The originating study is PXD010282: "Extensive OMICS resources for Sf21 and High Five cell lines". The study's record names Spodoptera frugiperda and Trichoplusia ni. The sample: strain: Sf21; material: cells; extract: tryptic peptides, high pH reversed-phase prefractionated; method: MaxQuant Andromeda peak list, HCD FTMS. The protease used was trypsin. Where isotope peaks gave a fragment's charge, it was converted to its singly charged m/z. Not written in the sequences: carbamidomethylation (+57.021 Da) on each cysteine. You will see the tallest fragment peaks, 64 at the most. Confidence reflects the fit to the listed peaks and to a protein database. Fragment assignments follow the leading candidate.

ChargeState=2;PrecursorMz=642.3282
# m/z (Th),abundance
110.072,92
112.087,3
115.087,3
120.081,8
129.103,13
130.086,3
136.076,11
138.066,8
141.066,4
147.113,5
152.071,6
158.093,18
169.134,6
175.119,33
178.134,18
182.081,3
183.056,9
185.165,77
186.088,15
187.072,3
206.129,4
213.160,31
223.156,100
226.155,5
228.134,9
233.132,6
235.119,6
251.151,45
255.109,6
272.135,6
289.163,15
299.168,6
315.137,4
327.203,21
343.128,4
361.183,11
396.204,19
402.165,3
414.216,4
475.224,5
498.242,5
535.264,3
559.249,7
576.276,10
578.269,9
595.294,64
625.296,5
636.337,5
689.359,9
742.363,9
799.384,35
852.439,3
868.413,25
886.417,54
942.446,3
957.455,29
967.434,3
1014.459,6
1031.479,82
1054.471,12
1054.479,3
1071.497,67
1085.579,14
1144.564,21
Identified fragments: y1 +R 175.119, y3 +GE 361.183, y4 +H 498.242, y5 +P 595.294, y6 +F 742.363, y7 +G 799.384, y8 +S 886.417, y9 +A 957.455, y10 +N 1071.497, b2 +VI 213.160, b3 +N 327.203, b7 689.359, y1-NH3 158.093, y5-NH3 578.269, y8-H2O 868.413, y10-NH3 1054.471, a2 185.165, int. NA 186.088, int. GE 187.072, int. IN 228.134, int. PH 235.119, immonium H 110.072, immonium R-NH3 112.087, immonium F 120.081
Best candidate: VINASGFPHGER 0.99
Mods: none | Elemental formula: C56H86N18O17 | Intensity explained: 57% | Source protein: Calcium-binding mitochondrial carrier protein Aralar1 isoform X1 (LOC118268110, A0A9R0D309) | Position in protein: 219-230 | Protein's organism: Spodoptera frugiperda